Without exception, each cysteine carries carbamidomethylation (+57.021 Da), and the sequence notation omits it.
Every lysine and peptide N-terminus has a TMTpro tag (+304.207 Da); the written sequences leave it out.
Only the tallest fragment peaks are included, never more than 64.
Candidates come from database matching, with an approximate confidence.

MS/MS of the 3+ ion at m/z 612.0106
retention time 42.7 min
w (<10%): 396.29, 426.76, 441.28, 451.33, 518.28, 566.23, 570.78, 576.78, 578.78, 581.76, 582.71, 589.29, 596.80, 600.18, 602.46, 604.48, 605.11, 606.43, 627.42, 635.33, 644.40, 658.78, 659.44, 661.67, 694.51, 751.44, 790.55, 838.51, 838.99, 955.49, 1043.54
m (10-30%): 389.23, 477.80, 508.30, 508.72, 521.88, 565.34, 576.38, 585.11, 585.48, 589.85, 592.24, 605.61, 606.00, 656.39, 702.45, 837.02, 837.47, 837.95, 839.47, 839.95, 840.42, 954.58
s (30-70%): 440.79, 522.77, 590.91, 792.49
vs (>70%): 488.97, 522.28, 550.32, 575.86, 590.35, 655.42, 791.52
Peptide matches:
1. NVHPQYPEGGK, probability 99%
PTMs: only the fixed ones
Molecular formula: C70[13C]14H130N18[15N]4O23
Monoisotopic mass: 1833.0030 Da
Error: +3.8 ppm
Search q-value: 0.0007
Precursor neutral mass: 1833.010 Da
Order not fixed by the main ion series: N1-V2, P4-Q5
Annotated peaks: y5^2 396.29; b5^2 440.79; y1 451.33; y6^2 477.80; y2 508.30; b2 518.28; b6^2 522.28; y3 565.34; y3 isotope 566.23; b7^2 570.78; y8^2 590.35; prec-18^3 606.00; a3 627.42; b8^2 635.33; b3 655.42; b3 isotope 656.39; y9^2 658.78; y4 694.51; y5 791.52; y5 isotope 792.49; y6 954.58; y6 isotope 955.49; b6 1043.54

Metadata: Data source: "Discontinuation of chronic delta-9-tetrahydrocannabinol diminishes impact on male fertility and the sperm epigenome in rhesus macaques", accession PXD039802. The sample is from Macaca mulatta. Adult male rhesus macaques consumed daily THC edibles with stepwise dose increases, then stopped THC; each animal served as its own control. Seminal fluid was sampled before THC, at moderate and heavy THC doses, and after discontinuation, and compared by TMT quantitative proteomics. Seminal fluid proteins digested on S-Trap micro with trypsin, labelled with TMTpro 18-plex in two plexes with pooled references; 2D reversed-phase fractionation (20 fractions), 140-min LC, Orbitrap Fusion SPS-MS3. Sample conditions: run type: fraction series; material: seminal fluid; mixed conditions: pre-THC, moderate THC, heavy THC and post-discontinuation samples plus pooled reference. Proteins were proteolysed with trypsin. Measurements were performed with Orbitrap Fusion as the instrument. Fragment m/z values are accurate only to about 0.5.